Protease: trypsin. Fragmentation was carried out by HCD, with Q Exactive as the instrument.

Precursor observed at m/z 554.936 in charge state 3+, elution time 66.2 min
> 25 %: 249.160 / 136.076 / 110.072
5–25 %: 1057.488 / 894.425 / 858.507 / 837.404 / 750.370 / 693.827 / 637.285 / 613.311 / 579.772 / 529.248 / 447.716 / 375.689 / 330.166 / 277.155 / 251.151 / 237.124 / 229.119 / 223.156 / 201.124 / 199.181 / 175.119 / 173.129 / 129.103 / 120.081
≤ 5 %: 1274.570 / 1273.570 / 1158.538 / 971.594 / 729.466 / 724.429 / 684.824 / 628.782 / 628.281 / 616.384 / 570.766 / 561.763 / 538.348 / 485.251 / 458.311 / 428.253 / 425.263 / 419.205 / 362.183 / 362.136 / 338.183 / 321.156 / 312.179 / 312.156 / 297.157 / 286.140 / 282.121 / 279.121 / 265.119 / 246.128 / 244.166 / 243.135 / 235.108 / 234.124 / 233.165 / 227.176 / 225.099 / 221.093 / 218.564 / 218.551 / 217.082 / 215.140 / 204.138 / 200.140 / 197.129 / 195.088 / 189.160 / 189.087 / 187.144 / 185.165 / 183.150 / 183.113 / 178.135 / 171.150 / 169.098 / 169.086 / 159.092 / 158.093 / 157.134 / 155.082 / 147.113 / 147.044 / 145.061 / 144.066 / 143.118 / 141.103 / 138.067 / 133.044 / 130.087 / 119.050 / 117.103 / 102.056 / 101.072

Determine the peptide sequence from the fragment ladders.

For the precursor at m/z 554.936 in charge state 3+, the neutral mass is 1661.786 Da.

Beginning at water plus a proton (19.018), read the y ions from the C-terminus:
y1 175.119: +156.101 = R
y2 338.183: +163.064 = Y
y3 485.251: +147.068 = F
y? 613.311: +128.060 = a gap (could be Q, or A + G, in either order)
y? 750.370: +137.059 = H
y? 837.404: +87.034 = S
y? 894.425: +57.021 = G
y? 1057.488: +163.063 = Y
y? 1158.538: +101.050 = T
y? 1273.570: +115.032 = D
Remaining mass between the last y ion and MH+: 389.22 = a stretch that the mass alone does not identify

That gives [389.22]DTYGSH[128.060]FYR; these steps do not settle the rest.

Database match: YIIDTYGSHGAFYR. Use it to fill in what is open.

The gap of 389.22 is YII, calculated 389.231.
The gap of 128.060 is GA, calculated 128.059.
The whole peptide comes to 1661.784 Da, against 1661.786 measured.

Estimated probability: 99%
Assignments:
Imm-H: 110.072
Imm-F: 120.081
Imm-Y: 136.076
internal-GS: 145.061
y1-NH3: 158.093
y1: 175.119
internal-DT-CO: 189.087
internal-HG: 195.088
internal-II-CO: 199.181
internal-ID-CO: 201.124
internal-DT: 217.082
internal-YG: 221.093
internal-SH: 225.099
internal-II: 227.176
internal-ID: 229.119
internal-TY-CO: 237.124
a2: 249.160
internal-TY: 265.119
b2: 277.155
internal-GSH: 282.121
internal-IDT-H2O: 312.156
y2-NH3: 321.156
internal-IDT: 330.166
y2: 338.183
y6^2: 375.689
y7^2: 419.205
y8^2: 447.716
y3: 485.251
y9^2: 529.248
y10-H2O^2: 570.766
y10^2: 579.772
y5: 613.311
y11-H2O^2: 628.281
y11-H2O^2 13C: 628.782
y11^2: 637.285
y12-H2O^2: 684.824
y12^2: 693.827
y6: 750.370
y7: 837.404
y8: 894.425
y9: 1057.488
y10: 1158.538
y11: 1273.570
y11 13C: 1274.570